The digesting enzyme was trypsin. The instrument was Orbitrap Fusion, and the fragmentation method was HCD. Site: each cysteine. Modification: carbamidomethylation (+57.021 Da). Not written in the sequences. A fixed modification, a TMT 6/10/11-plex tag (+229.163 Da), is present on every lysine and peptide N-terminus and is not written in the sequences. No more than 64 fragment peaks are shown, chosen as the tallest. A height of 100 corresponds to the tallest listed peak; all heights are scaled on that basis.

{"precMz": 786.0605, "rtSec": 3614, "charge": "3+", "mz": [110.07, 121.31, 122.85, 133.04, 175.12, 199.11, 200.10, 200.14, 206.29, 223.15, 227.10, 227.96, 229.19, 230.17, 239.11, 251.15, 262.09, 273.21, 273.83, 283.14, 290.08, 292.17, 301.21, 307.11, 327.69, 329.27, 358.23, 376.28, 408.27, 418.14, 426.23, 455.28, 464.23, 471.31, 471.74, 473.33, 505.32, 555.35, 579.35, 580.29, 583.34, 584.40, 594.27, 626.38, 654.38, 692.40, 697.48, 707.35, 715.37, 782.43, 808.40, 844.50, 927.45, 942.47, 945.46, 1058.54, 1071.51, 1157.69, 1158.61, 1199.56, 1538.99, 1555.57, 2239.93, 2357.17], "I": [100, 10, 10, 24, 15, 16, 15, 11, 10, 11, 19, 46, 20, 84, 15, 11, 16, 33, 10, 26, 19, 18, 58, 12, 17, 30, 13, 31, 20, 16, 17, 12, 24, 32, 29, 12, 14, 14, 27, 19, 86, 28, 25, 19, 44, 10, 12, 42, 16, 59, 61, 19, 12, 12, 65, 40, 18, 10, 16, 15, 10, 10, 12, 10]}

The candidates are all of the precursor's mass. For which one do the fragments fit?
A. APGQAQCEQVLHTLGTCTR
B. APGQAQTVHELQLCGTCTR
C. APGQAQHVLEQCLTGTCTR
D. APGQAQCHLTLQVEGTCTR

A. Count the b and y ions that match: 14 for A, 7 for B, 8 for C and 8 for D.

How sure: 99%
Annotation:
- H immonium, 110.07
- b4, 583.34
- tag ion, 230.17
- y8, 945.46
- y7, 808.40
- b6, 782.43
- b1, 301.21
- b5, 654.38
- y6, 707.35
- y9, 1058.54
- a1, 273.21
- internal PGQ, 283.14
- y5, 594.27
- C(cam) immonium, 133.04
- y8-H2O^2, 464.23
- internal CE, 290.08
- a5, 626.38
- b8, 1071.51
- internal TC, 262.09
- internal QCE, 418.14
- y1, 175.12
- internal QA, 200.10
- b9, 1199.56
- internal HT, 239.11
- a4, 555.35
- b3, 455.28
- y8-H2O, 927.45
- b7, 942.47
- internal LH-CO, 223.15
- internal LH, 251.15